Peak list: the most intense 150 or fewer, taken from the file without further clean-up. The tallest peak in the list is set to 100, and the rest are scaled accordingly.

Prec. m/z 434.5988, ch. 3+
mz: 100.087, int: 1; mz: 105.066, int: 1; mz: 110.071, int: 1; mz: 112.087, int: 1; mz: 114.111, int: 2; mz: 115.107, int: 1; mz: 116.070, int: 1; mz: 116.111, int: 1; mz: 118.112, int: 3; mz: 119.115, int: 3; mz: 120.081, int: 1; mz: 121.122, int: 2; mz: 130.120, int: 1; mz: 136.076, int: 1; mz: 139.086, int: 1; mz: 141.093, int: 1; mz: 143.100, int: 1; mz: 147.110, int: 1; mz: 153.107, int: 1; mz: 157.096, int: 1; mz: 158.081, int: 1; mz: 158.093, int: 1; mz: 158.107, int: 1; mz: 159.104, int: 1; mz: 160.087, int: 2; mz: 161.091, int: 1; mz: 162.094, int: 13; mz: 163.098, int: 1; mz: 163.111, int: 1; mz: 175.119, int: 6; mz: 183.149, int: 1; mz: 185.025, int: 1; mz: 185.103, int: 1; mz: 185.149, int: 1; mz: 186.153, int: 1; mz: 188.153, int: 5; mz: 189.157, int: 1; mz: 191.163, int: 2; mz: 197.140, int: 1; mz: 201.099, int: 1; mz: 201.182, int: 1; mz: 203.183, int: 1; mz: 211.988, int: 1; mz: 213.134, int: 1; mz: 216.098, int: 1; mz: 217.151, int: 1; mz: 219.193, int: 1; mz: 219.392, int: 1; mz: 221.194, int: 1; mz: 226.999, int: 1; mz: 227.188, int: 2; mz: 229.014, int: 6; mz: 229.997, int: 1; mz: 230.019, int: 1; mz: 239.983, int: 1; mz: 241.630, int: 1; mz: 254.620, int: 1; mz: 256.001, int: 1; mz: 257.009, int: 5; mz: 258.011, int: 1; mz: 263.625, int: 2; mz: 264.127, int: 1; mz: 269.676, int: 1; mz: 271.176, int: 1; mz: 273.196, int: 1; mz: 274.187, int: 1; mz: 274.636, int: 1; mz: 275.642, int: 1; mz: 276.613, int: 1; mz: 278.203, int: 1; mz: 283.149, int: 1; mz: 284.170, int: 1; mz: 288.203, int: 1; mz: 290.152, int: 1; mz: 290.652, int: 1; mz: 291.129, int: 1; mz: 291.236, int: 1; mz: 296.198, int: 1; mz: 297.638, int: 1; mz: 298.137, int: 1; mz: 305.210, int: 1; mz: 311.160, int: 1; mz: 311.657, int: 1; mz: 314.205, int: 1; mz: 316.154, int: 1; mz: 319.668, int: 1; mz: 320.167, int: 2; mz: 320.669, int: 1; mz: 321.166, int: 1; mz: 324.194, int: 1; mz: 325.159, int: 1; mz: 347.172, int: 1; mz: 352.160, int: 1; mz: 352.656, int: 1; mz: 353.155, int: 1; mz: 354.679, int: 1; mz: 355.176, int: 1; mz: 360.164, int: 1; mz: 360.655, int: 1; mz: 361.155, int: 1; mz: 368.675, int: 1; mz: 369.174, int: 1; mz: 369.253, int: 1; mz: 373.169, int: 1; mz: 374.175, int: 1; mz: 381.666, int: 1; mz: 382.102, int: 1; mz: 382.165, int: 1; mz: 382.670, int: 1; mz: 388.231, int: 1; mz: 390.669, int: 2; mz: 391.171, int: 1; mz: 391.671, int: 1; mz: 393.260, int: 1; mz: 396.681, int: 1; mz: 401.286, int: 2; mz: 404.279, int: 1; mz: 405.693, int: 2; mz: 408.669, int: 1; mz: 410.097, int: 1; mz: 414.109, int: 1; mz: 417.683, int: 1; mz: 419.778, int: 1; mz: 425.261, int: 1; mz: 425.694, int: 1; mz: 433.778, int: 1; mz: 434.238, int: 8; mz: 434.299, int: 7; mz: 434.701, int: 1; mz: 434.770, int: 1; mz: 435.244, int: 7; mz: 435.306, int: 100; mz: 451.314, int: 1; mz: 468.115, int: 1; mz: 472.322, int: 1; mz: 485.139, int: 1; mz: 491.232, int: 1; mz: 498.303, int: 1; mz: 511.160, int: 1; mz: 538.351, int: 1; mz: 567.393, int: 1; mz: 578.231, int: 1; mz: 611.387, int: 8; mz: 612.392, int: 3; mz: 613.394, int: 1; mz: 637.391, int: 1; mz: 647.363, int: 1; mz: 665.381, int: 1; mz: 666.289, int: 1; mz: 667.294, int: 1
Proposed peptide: [iTRAQ8plex]-VSSSVIHLR
Match confidence: 90%
PTMs: an iTRAQ 8-plex tag on the N-terminus | Molecular formula: C50[13C]7H100N17[15N]O16 | Calculated mass: 1300.7770 Da | Explained intensity: 10% | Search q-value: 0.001
Marked peaks: H immonium at 110.071 | R-NH3 immonium at 112.087 | reporter at 114.111 | reporter at 115.107 | reporter at 116.111 | reporter at 118.112 | reporter at 119.115 | reporter at 121.122 | y1-NH3 at 158.093 | y1 at 175.119 | y3^2 at 213.134 | y4^2 at 269.676 | y2-NH3 at 271.176 | y2 at 288.203 | tag ion at 305.210 | b1 at 404.279 | y3 at 425.261 | y4 at 538.351 | b4-H2O at 647.363 | b4 at 665.381

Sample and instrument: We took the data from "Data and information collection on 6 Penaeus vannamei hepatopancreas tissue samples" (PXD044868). Sample source (organism): Penaeus vannamei. Protease for the digest: trypsin. The spectra were recorded on Q Exactive HF.